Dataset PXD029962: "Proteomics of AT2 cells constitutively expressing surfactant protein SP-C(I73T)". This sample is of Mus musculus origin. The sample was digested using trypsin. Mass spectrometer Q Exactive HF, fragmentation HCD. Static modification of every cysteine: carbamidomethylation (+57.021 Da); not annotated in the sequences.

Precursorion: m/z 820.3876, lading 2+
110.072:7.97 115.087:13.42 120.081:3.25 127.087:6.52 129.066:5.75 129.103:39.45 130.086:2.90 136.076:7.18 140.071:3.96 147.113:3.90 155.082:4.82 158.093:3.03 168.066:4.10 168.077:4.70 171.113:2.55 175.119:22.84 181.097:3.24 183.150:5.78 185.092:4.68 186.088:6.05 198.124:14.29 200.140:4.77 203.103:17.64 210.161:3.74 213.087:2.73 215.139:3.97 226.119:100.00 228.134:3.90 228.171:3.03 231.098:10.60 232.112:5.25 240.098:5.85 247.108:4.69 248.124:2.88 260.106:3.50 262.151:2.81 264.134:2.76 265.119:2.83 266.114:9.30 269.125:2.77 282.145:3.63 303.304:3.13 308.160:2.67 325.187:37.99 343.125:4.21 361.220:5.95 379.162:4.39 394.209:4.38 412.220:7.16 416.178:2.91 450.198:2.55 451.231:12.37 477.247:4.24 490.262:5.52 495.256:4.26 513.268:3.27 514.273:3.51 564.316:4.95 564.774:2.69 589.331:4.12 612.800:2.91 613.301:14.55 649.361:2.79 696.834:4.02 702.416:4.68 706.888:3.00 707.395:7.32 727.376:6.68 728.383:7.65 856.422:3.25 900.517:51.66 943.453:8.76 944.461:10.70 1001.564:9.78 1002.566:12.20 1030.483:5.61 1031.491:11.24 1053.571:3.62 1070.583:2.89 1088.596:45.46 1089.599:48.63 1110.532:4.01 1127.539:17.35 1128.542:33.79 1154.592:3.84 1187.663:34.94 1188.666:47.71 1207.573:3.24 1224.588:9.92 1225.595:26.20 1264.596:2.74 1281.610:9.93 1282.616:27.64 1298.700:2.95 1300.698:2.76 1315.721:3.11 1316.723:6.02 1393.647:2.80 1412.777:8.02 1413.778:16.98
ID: TEQGPPSSEYIFER
Match confidence: 0.99
Mods: none
Theoretical neutral mass: 1638.7526 Da
Share of listed intensity explained: 16%
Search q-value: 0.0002
Interpreted peaks: [(120.081, "F immonium"), (136.076, "Y immonium"), (158.093, "y1-NH3"), (175.119, "y1"), (203.103, "a2"), (213.087, "b2-H2O"), (231.098, "b2"), (416.178, "b4"), (451.231, "y3"), (564.316, "y4"), (612.800, "y10++"), (727.376, "y5"), (856.422, "y6"), (943.453, "y7"), (1030.483, "y8"), (1127.539, "y9"), (1207.573, "y10-NH3"), (1224.588, "y10"), (1264.596, "y11-NH3"), (1281.610, "y11")]
Apparently also in the isolation window: KVPQVSTPTLVEVSR (2+), giving b2 228.171, y2 262.151, y3 361.220, y4 490.262, y5 589.331, y6 702.416, y8 900.517, y9 1001.564, y10 1088.596, y11 1187.663, y12 1315.721, y13 1412.777